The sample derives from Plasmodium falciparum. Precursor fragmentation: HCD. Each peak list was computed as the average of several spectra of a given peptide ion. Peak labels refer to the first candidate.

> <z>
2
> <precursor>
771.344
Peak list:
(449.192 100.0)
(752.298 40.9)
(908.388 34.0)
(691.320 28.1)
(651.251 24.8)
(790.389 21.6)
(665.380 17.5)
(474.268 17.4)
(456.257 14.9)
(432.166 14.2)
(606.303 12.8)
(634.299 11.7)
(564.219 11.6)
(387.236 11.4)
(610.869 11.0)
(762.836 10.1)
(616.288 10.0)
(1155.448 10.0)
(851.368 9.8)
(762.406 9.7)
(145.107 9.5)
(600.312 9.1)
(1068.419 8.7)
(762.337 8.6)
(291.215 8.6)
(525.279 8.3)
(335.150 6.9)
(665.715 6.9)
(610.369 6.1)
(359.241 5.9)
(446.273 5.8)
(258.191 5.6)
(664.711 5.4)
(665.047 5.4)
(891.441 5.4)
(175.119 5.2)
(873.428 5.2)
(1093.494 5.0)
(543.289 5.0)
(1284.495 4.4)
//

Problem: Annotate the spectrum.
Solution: y1 +R (175.119) | y2 +C(+57.02) (335.150) | y3 +N (449.192) | y4 +D (564.219) | y5 +S (651.251) | y6 +T (752.298) | y7 +V (851.368) | y8 +G (908.388) | y9 +C(+57.02) (1068.419) | y10 +S (1155.448) | y11 +E (1284.495) | b1 +(+144.10)-L (258.191) | b2 +E (387.236) | b3 +S (474.268) | b4 +C(+57.02) (634.299) | b5 +G (691.320) | b6 +V (790.389) | b7 +T (891.441) | b9 +SD (1093.494) | y3-NH3 (432.166) | b3-H2O (456.257) | b4-H2O (616.288) | b7-H2O (873.428) | a2 (359.241) | a3 (446.273) | a4 (606.303) | precursor-H2O++ (762.337) | precursor-NH3++ (762.836) | tag ion (145.107)

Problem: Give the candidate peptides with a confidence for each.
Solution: (+144.10)-LESC(+57.02)GVTSDNC(+57.02)R [high]

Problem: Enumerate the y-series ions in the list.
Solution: y1, y2, y3, y4, y5, y6, y7, y8, y9, y10 and y11.

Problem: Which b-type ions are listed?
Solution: b1, b2, b3, b4, b5, b6, b7 and b9.